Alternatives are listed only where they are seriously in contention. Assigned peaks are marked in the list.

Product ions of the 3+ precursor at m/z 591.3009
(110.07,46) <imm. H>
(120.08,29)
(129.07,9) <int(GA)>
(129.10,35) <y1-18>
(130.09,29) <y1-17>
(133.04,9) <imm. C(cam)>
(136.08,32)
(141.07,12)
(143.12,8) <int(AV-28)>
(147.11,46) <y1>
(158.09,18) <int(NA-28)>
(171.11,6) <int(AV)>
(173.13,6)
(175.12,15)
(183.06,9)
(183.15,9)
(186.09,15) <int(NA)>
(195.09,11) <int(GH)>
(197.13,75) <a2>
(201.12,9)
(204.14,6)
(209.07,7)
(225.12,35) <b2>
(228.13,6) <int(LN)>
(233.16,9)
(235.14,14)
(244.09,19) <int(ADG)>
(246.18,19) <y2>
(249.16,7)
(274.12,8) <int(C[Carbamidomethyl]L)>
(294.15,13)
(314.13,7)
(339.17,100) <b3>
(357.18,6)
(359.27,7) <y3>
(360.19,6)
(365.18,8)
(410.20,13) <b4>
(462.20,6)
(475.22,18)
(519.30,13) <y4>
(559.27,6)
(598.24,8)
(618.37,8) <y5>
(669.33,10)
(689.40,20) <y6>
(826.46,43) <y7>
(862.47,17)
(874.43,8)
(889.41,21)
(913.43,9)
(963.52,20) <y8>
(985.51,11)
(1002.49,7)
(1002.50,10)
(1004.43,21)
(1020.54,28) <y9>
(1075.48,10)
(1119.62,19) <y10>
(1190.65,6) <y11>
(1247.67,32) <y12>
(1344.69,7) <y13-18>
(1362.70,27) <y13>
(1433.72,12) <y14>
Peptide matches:
- [Gln->pyro-Glu]-QLNADGAVGHHAVC[Carbamidomethyl]LVK [99%]
PTMs: cyclisation to pyroglutamate on the N-terminus and carbamidomethylation on C14
Elemental formula: C76H122N24O23S
Theoretical neutral mass: 1770.8835 Da
Precursor error: -1.5 ppm
Explained intensity: 67%
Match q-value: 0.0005
Measured neutral mass: 1770.881 Da
Residues whose order the peaks leave open: Q1-L2

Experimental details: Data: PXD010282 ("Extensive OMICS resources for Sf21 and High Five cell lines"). Species in the dataset: Spodoptera frugiperda and Trichoplusia ni. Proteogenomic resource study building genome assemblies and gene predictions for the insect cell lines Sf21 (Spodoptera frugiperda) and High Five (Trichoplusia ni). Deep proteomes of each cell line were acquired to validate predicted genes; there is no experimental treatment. Experimental condition: strain: Sf21; material: cells; extract: tryptic peptides, high pH reversed-phase prefractionated; method: MaxQuant Andromeda peak list, HCD FTMS. Cleavage enzyme: trypsin. Fragment m/z values are singly charged equivalents where a charge could be assigned, and as recorded otherwise.